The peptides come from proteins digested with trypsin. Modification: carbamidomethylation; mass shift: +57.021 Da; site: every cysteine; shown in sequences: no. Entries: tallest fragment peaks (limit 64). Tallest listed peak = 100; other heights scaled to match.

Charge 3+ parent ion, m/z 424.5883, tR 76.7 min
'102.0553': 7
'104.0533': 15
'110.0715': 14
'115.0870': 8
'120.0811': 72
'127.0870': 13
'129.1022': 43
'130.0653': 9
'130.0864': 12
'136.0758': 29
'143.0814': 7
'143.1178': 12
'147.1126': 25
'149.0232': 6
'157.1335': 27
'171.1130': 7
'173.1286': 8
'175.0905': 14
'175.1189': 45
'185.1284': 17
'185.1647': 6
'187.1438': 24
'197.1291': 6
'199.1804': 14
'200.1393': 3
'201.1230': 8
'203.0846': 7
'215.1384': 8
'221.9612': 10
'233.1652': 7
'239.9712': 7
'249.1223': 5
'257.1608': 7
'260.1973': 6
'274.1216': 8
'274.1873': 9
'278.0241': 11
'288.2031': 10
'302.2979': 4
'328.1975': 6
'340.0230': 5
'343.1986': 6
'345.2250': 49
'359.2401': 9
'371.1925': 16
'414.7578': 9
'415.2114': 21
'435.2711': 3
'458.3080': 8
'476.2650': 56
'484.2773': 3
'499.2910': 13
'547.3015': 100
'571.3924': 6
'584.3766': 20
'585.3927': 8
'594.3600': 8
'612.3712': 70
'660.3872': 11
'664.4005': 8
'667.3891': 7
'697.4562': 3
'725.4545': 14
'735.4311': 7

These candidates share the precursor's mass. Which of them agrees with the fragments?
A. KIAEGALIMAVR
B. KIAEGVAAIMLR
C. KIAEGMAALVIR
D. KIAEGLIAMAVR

Option: D; peptide: KIAEGLIAMAVR. b and y ions matched: 5 for A, 3 for B, 4 for C and 9 for D.

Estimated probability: 99%
Peak annotations: {"imm E": 102.0553, "imm M": 104.0533, "y(1)": 175.1189, "y(2)-NH3": 257.1608, "AMA internal": 274.1216, "y(2)": 274.1873, "y(3)-NH3": 328.1975, "y(3)": 345.2250, "IAEG internal": 371.1925, "y(4)": 476.2650, "b(5)": 499.2910, "y(5)": 547.3015, "a(6)": 584.3766, "b(6)-H2O": 594.3600, "b(6)": 612.3712, "y(6)": 660.3872, "a(7)": 697.4562, "b(7)": 725.4545}